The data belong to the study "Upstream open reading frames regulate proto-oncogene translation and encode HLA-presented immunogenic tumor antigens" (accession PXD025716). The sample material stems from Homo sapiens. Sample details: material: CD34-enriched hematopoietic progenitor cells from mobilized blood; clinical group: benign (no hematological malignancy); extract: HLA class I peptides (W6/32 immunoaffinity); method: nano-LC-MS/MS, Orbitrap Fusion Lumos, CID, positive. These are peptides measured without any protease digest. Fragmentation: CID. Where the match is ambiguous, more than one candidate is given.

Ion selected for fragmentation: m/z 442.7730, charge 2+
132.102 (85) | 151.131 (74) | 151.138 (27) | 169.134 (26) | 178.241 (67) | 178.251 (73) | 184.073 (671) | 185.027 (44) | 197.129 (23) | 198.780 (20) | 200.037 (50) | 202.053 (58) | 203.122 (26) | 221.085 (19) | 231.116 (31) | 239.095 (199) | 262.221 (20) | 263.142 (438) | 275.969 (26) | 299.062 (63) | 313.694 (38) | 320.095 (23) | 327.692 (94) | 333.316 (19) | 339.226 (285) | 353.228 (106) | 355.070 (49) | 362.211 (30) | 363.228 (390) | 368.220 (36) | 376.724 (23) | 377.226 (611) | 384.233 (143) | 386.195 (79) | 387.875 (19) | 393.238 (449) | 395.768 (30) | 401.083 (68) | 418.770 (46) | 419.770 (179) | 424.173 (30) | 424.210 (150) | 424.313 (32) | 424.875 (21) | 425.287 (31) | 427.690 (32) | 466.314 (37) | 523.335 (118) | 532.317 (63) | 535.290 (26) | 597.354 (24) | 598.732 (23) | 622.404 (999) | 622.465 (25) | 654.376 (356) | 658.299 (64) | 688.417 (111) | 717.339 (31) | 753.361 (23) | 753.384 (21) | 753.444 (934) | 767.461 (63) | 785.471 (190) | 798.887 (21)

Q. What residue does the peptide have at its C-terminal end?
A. Leucine or isoleucine (L/I)

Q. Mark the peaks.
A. {"132.102": "y1", "263.142": "y2", "362.211": "y3", "532.317": "y5", "688.417": "y6", "785.471": "y7", "393.238": "y7^2", "197.129": "b2", "353.228": "b3", "466.314": "b4", "523.335": "b5", "622.404": "b6", "753.444": "b7", "377.226": "b7^2", "368.220": "b7-H2O^2", "169.134": "a2", "203.122": "internal-VM-CO", "231.116": "internal-VM", "654.376": "internal-PRLGVM"}

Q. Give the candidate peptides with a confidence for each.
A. VPRLGVML
Reliability: 99%

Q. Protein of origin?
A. Inositol-3-phosphate synthase 1 (ISYNA1, Q9NPH2), residues 56 to 63.

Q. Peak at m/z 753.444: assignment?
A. m/z 753.444 is labelled b7, which refers to the first 7 residues (VPRLGVM), charge 1+.

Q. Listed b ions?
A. b2, b3, b4, b5, b6 and b7.

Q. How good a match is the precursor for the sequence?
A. Since the calculated m/z is 442.7729, the error works out to +0.1 ppm.